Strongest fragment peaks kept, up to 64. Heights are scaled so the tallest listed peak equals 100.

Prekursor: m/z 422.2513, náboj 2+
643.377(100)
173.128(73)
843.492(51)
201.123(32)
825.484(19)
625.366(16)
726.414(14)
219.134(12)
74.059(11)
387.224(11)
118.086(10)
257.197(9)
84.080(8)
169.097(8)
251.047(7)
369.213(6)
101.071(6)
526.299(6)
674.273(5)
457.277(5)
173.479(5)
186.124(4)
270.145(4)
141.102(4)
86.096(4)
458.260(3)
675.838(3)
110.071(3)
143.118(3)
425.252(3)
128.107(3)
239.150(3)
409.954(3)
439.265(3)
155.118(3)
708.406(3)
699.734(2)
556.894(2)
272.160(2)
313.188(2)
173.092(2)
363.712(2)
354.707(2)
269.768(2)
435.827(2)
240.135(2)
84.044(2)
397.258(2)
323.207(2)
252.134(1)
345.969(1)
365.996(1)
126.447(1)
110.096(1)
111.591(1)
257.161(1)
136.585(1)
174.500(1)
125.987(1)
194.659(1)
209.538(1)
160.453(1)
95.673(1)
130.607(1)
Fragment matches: y1 +V = 118.086, y2 +T = 219.134, y4 +PA = 387.224, y5 +A = 458.260, y7 +GK = 643.377, b2 +TV = 201.123, b5 +GKA = 457.277, b7 +PA = 625.366, b7^2 = 313.188, b8 +T = 726.414, b8^2 = 363.712, y3-18 = 272.160, b3-18 = 240.135, b4-17 = 369.213, b5-18 = 439.265, b8-18 = 708.406, b8-18^2 = 354.707, a1 = 74.059, a2 = 173.128, parent = 843.492, AP-28 internal = 141.102, AP internal = 169.097, AT internal = 173.092, GK internal = 186.124, PAT-18 internal = 252.134, GKA internal = 257.161, PAT internal = 270.145, immonium K-17 = 84.080
Match: TVGKAPATV (confidence 98%)
Error: +2.2 ppm
Explained intensity: 78%
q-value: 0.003
From protein: Protein capicua homolog (CIC, Q96RK0)
Taxon: Homo sapiens
Residues whose order the peaks leave open: T1-V2, G3-K4, P6-A7

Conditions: The sample originates from Homo sapiens. Sample details: run type: fraction series; strain: SK-N-MC expressing HLA-A*02:01; material: cells; health: Ewing sarcoma; treatment: untreated; extract: HLA class I peptides (bb7.2 immunoprecipitation); fraction: 9. Was there a digestion step? No, the peptides were measured without protease treatment. Run on Orbitrap Fusion.